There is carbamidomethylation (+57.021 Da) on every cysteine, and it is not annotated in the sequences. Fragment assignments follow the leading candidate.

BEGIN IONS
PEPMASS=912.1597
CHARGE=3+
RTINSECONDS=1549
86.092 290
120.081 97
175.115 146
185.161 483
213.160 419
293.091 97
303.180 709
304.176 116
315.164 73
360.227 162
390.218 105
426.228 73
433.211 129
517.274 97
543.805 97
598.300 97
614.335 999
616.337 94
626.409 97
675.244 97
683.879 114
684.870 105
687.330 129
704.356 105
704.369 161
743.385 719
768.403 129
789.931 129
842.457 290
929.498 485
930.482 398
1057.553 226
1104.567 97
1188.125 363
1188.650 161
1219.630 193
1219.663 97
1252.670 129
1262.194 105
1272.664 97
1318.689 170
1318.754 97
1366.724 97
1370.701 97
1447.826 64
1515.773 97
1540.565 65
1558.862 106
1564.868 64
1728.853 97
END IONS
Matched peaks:
120.081 Imm-F
175.115 y1
185.161 a2
213.160 b2
303.180 y2
360.227 b3
517.274 y4
614.335 y5
704.356 internal PQNNLH
743.385 y6
789.931 b14(2+)
842.457 y7
929.498 y8
1057.553 y9
1188.125 y21(2+)
1252.670 y22-18(2+)
1370.701 y12
Candidate: IVFPQNNLHITSVDVQSVEPVDQR - uncertain; or LVFPQNNLHITSVDVQSVEPVDQR - uncertain
The sequence fits with Ile and with Leu.
Observed mass: 2733.457 Da

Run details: This sample is of Schistosoma haematobium origin. Sample details: run type: fraction series; strain: Egyptian strain; extract: OFFGEL fraction, trypsin digest; fraction: 5. Enzymatic digestion was performed using trypsin. The instrument used was TripleTOF 5600.